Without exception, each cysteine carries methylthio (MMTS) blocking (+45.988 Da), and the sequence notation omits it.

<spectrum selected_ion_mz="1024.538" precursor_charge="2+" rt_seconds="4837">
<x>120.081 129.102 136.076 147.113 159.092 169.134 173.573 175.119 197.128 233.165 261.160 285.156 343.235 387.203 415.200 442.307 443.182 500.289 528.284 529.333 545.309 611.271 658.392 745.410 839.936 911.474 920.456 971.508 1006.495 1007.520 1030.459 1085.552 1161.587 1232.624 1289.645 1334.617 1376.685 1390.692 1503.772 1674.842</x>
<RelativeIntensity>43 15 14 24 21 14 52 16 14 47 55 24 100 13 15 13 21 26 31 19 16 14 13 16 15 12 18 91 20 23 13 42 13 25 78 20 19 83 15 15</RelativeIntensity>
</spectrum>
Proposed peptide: FLLGNLTGFNPETDSVPVK
Certainty: 0.99
Other possibilities: -
Modifications: none | Formula: C94H146N22O29 | Theoretical neutral mass: 2047.0626 Da | Share of listed intensity explained: 72% | Bond coverage: 13 of 18 | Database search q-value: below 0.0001
Marked peaks:
  147.113 y_1
  343.235 y_3
  442.307 y_4
  529.333 y_5
  745.410 y_7
  971.508 y_9
  1085.552 y_10
  1232.624 y_11
  1289.645 y_12
  1390.692 y_13
  1503.772 y_14
  1674.842 y_16
  261.160 b_2
  545.309 b_5
  658.392 b_6
  129.102 y_1-H2O
  528.284 b_5-NH3
  233.165 a_2
  169.134 VP-CO internal
  197.128 VP internal
  285.156 LGN internal
  443.182 PETD internal
  120.081 imm(F)

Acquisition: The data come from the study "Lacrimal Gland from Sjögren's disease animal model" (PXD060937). Organism(s): Mus musculus. Lacrimal glands lysed in 8 M urea buffer, sonicated; 200 µg protein digested with trypsin/Lys-C on S-Trap; nanoLC (C18, 120 min gradient) on Orbitrap Fusion, DDA top-20 HCD, label-free quantitation. The sample: material: lacrimal gland; strain: NOR/LtJ (NOD-derived); health: Sjögren's disease model (dry eye); time: 38 weeks of age; extract: urea lysate, S-Trap tryptic digest. Digestion protease: trypsin. Data were collected with HCD fragmentation on Orbitrap Fusion ETD.